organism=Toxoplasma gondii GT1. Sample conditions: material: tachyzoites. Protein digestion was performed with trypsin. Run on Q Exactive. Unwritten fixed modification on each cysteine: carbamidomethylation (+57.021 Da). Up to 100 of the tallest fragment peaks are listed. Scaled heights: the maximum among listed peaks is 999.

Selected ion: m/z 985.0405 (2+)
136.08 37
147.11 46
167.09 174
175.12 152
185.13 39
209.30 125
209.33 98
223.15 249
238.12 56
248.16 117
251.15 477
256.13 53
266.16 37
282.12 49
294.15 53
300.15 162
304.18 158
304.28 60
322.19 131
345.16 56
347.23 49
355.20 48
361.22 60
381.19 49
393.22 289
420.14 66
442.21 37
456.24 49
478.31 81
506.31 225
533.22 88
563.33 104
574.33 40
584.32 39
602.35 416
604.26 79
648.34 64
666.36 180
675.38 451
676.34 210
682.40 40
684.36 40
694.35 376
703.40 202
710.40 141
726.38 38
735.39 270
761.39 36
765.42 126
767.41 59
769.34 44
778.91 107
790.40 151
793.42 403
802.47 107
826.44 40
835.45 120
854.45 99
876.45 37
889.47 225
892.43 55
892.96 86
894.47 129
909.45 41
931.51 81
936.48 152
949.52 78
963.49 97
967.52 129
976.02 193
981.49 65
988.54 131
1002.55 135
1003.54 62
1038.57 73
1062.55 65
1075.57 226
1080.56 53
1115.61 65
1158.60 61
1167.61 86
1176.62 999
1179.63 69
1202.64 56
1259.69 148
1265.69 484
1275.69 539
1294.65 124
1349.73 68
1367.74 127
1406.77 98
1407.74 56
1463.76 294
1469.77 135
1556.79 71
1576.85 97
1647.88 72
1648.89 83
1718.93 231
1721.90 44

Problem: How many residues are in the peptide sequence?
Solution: A total of 20 residues.

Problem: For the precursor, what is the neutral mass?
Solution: A neutral mass of 1968.066 Da follows from (m/z − 1.00728) × 2.

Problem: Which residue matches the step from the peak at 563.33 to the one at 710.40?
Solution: Gap: 147.07 | Match: phenylalanine (F) | Residue mass: 147.07

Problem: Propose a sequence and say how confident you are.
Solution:
* HLAALGFGSIAEVTPSAVTK (0.99)

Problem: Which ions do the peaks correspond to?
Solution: 251.15 b2, 675.38 b14-H2O++, 602.35 y6, 1463.76 y15, 393.22 b4, 223.15 a2, 1718.93 y18, 506.31 b5, 703.40 y7, 300.15 AEV internal, 304.18 b3-H2O, 1259.69 y13, 710.40 b7, 1002.55 y10, 322.19 b3, 967.52 b10, 1367.74 b14, 248.16 y2, 802.47 y8, 563.33 b6, 854.45 b9, 1406.77 y14, 1576.85 y16, 1167.61 b12, 1648.89 y17 13C, 478.31 a5, 931.51 y9, 949.52 b10-H2O, 1038.57 b11, 1647.88 y17, 1349.73 b14-H2O, 1115.61 y11, 767.41 b8, 238.12 PSA-H2O internal, 1202.64 y12, 256.13 PSA internal, 456.24 PSAVT internal, 347.23 y3, 355.20 PSAV internal, 147.11 y1, 1721.90 b18, 684.36 b14++, 682.40 a7, 584.32 b12++

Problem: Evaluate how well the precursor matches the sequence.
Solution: From the calculated m/z, 985.0413, an error of -0.8 ppm follows.

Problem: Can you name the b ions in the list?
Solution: b2, b3, b4, b5, b6, b7, b8, b9, b10, b11, b12, b14 and b18.

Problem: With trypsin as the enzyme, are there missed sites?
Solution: The peptide contains none.